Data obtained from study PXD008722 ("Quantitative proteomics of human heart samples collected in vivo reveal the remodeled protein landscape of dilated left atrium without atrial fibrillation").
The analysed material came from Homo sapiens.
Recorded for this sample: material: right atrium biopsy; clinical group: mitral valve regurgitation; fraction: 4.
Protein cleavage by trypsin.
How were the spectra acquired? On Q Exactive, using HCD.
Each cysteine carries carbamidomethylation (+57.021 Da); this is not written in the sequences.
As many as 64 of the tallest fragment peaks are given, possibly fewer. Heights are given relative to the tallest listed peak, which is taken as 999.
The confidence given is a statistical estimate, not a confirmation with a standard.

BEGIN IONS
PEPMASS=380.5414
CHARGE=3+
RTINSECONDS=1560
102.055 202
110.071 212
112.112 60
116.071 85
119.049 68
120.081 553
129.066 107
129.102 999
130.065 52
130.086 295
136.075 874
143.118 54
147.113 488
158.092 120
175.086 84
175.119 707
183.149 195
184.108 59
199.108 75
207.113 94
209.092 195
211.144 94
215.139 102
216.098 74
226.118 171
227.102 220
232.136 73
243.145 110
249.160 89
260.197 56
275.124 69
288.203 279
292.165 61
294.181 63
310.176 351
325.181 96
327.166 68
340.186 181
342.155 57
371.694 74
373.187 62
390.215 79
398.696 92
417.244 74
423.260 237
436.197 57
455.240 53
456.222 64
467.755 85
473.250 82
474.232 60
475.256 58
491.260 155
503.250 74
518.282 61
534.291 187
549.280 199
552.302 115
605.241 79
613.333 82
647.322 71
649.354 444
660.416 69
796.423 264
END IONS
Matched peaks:
147.113,y1
310.176,y2
423.260,y3
552.302,y4
649.354,y5
325.181,y5 2+
796.423,y6
216.098,b2
491.260,b4
129.102,y1-H2O
130.086,y1-NH3
292.165,y2-H2O
534.291,y4-H2O
327.166,b3-NH3
473.250,b4-H2O
474.232,b4-NH3
199.108,internal PE-CO
209.092,internal PE-H2O
227.102,internal PE
243.145,internal NK
340.186,internal PEL
390.215,internal NKF
503.250,internal PELY
102.055,immonium E
120.081,immonium F
136.075,immonium Y
Ranking:
#1 TNKFPELYK 0.99
Modifications: none; Elemental formula: C54H82N12O15; Calculated monoisotopic mass: 1138.6023 Da; Precursor error: +0.1 ppm; Matched intensity: 61%; Backbone bonds with an ion: 7 of 8; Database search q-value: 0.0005; Protein match: ABC-type organic anion transporter ABCA8 (ABCA8, O94911); Protein positions: 755-763; Organism: Homo sapiens; Neutral mass: 1138.602 Da; Order not shown by the fragments: T1-N2